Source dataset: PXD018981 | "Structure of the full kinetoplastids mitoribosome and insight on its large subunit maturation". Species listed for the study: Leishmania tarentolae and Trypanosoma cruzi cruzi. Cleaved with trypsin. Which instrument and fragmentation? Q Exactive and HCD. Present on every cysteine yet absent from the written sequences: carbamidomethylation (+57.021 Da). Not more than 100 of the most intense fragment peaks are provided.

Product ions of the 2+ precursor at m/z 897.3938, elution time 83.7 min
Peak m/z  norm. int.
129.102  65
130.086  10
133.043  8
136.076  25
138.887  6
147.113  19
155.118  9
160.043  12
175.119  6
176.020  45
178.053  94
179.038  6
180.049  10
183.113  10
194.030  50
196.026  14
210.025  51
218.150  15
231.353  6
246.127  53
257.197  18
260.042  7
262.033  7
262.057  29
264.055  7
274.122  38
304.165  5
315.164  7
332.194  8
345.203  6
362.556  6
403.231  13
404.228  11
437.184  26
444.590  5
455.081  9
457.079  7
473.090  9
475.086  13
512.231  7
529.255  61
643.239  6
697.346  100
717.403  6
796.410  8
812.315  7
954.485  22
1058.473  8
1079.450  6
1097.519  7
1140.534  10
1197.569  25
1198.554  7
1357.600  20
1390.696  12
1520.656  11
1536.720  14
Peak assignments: 175.119 [y1 +R], 529.255 [y4 +PPC], 697.346 [y6 +PA], 796.410 [y7 +V], 954.485 [y9 +GT], 1197.569 [y12 +GGE], 1357.600 [y13 +C], 1520.656 [y14 +Y], 274.122 [b2 +CL], 437.184 [b3 +Y], 512.231 [y4-NH3], 133.043 [a1], 246.127 [a2], 136.076 [Y immonium]
Match: CLYCGGEGTVPAPPCR - very high, 99%
Modifications: only the fixed ones; Elemental formula: C74H116N22O24S3; Precursor mass error: +2.0 ppm; Intensity explained: 38%; Bonds covered: 8 of 15; Source protein: Chaperone protein DNAJ-like protein (LtaPh_2006000, A0A640KG03); Protein positions: 309-324; Taxon: Leishmania tarentolae; Observed mass: 1792.773 Da